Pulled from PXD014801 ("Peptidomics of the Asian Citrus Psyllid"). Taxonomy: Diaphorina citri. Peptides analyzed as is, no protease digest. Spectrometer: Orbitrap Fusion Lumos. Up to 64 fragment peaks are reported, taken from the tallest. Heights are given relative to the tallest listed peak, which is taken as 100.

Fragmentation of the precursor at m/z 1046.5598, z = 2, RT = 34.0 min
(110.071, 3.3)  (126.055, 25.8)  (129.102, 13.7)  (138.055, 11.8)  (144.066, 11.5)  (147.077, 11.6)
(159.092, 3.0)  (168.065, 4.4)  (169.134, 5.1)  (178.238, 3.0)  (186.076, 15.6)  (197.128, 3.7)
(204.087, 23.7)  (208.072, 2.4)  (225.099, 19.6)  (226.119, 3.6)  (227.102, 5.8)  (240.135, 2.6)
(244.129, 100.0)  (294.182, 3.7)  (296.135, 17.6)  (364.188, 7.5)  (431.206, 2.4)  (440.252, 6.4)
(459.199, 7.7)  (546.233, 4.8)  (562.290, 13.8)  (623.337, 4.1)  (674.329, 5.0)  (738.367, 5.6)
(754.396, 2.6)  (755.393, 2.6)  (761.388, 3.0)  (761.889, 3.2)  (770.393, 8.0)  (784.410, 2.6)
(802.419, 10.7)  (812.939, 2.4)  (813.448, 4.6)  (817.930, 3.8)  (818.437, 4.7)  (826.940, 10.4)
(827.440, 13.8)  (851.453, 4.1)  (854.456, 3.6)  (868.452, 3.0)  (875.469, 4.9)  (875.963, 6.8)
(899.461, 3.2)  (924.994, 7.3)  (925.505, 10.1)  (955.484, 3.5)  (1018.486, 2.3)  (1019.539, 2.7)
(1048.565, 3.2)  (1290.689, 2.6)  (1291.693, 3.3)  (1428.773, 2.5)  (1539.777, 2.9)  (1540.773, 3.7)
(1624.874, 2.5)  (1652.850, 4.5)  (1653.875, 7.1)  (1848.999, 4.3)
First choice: SHAYSKKPPVTIDDLPVPQ (0.99)
Molecular formula: C95H150N24O29; Matched intensity: 62%; Cleavages seen: 12 of 18; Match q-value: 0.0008; Source protein: Uncharacterized protein LOC103524184 (LOC103524184, A0A1S3DT23); Taxon: Diaphorina citri
Interpreted peaks: {"imm H": 110.071, "y1": 147.077, "internal PV-CO": 169.134, "internal PV": 197.128, "b2": 225.099, "y2-H2O": 226.119, "y2-NH3": 227.102, "y2": 244.129, "internal PPV": 294.182, "b3": 296.135, "a4": 431.206, "y4": 440.252, "b4": 459.199, "b5": 546.233, "internal PPVTID": 623.337, "b6": 674.329, "b14-H2O 2+": 761.388, "b14-NH3 2+": 761.889, "b14 2+": 770.393, "b7-H2O": 784.410, "b7": 802.419, "b15-H2O 2+": 817.930, "b15-NH3 2+": 818.437, "b15 2+": 826.940, "b15 2+ iso1": 827.440, "b16 2+": 875.469, "b8": 899.461, "b17 2+": 924.994, "y17-H2O 2+": 925.505, "y12": 1290.689, "b12-H2O": 1291.693, "b14": 1539.777, "b14 iso1": 1540.773, "a15": 1624.874, "b15": 1652.850, "b17": 1848.999}